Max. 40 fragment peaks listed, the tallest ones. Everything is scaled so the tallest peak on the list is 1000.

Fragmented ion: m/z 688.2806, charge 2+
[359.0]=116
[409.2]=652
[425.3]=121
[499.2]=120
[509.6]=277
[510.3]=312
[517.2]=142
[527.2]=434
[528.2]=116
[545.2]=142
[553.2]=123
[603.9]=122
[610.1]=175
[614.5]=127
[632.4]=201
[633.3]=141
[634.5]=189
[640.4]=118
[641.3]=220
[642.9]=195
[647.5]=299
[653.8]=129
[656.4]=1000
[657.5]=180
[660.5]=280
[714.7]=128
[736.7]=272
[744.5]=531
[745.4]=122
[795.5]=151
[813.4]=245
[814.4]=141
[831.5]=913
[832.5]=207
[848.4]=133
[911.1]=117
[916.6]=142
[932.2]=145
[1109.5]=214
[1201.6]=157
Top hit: C[Pyro-carbamidomethyl]QSWSSM[Oxidation]TPHR
Assignment confidence: 70%
Also possible: nothing close
Precursor neutral mass: 1374.547 Da
Fragment ions: 831.5 is y(7), 409.2 is y(3), 744.5 is y(6), 527.2 is b(4)-H2O, 510.3 is y(4), 509.6 is y(8)²⁺, 813.4 is y(7)-H2O, 832.5 is y(7)+i, 632.4 is b(5), 1201.6 is b(10), 517.2 is a(4), 545.2 is b(4), 814.4 is y(7)-H2O+i, 848.4 is b(7)-H2O, 553.2 is y(9)²⁺, 745.4 is y(6)+i, 640.4 is y(5)-NH3, 359.0 is b(3)

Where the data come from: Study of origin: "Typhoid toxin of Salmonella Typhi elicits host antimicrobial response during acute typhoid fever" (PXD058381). The sample was prepared from Homo sapiens. Sample details: material: blood plasma, immunodepleted of 14 abundant proteins. Protease: trypsin. Acquisition details: instrument LTQ Orbitrap Elite, fragmentation CID. The fragment scans are low resolution (about ±0.5 m/z).